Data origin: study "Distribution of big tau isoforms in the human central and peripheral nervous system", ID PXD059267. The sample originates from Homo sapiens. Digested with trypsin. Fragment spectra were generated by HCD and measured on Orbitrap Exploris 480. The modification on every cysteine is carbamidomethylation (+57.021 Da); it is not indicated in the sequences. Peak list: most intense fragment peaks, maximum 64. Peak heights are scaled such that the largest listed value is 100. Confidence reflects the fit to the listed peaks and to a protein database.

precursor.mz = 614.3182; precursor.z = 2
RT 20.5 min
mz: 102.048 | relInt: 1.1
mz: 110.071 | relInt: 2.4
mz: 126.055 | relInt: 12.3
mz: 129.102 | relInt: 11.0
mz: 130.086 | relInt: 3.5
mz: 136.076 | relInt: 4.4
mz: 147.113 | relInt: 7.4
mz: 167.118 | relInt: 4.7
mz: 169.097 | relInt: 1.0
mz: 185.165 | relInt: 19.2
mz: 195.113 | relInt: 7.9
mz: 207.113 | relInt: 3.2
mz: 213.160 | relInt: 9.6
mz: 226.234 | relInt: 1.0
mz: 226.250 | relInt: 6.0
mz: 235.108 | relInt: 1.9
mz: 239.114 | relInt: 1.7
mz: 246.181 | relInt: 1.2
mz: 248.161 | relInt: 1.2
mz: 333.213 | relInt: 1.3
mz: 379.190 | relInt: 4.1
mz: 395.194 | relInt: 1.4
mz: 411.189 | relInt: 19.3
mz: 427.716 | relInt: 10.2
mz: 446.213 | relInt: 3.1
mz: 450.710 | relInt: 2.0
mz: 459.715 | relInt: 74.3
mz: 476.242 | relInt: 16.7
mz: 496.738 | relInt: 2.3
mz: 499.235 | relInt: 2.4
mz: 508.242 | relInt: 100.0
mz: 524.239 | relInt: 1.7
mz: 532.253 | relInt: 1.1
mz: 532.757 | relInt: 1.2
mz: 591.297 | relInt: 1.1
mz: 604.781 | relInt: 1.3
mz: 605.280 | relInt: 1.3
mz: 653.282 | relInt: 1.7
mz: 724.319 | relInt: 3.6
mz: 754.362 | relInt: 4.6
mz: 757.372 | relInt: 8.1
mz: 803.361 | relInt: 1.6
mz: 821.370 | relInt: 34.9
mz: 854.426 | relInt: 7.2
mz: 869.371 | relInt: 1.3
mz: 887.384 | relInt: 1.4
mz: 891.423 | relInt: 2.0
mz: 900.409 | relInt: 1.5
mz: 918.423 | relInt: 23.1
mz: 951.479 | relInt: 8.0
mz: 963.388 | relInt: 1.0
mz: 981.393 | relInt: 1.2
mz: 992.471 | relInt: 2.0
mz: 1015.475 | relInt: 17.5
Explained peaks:
- y1, 147.113
- y2, 248.161
- y3, 395.194
- y4, 524.239
- y5, 653.282
- y6, 724.319
- y7, 821.370
- y7++, 411.189
- y8, 918.423
- y8++, 459.715
- y9, 1015.475
- y9++, 508.242
- b2, 213.160
- y1-H2O, 129.102
- y1-NH3, 130.086
- y7-CH4SO, 757.372
- y7-H2O, 803.361
- y7-CH4SO++, 379.190
- y8-CH4SO, 854.426
- y8-H2O, 900.409
- y8-CH4SO++, 427.716
- y8-H2O++, 450.710
- y9-CH4SO, 951.479
- y9-CH4SO++, 476.242
- y9-H2O++, 499.235
- a2, 185.165
- internal PP-CO, 167.118
- internal PA, 169.097
- internal PP, 195.113
Hits: {"VLPPPAEEM(+15.99)TK": "99%"}
Modifications: oxidation on M9 | Calculated monoisotopic mass: 1226.6217 Da | Error: +0.1 ppm | Matched intensity: 87% | Measured neutral mass: 1226.622 Da | Cleavage: one end was not made by the enzyme | Order not shown by the fragments: V1-L2